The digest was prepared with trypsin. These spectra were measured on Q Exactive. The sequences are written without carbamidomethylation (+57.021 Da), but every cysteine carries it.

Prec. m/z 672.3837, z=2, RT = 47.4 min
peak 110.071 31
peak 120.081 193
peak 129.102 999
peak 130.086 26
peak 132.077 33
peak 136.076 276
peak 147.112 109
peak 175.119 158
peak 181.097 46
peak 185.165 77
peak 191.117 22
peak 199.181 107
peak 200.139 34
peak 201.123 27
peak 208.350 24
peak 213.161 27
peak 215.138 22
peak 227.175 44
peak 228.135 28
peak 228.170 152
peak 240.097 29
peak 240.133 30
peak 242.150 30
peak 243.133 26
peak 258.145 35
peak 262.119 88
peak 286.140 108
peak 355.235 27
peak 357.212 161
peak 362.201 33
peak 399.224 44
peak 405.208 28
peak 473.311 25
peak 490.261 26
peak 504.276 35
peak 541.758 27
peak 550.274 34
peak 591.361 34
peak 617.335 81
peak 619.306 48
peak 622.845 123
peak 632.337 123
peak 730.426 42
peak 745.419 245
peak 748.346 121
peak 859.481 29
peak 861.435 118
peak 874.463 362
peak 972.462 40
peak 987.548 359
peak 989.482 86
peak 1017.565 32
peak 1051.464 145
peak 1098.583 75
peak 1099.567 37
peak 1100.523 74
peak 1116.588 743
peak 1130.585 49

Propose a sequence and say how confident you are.
VKEIELQVTER [0.90]

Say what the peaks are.
175.119 y1; 405.208 y3; 504.276 y4; 632.337 y5; 745.419 y6; 874.463 y7; 987.548 y8; 1116.588 y9; 622.845 y10++; 228.170 b2; 357.212 b3; 1098.583 y9-H2O; 1099.567 y9-NH3; 200.139 int QV-CO; 201.123 int VT; 215.138 int EI-CO; 228.135 int QV; 240.133 int KE-H2O; 242.150 int LQ; 243.133 int EI; 258.145 int KE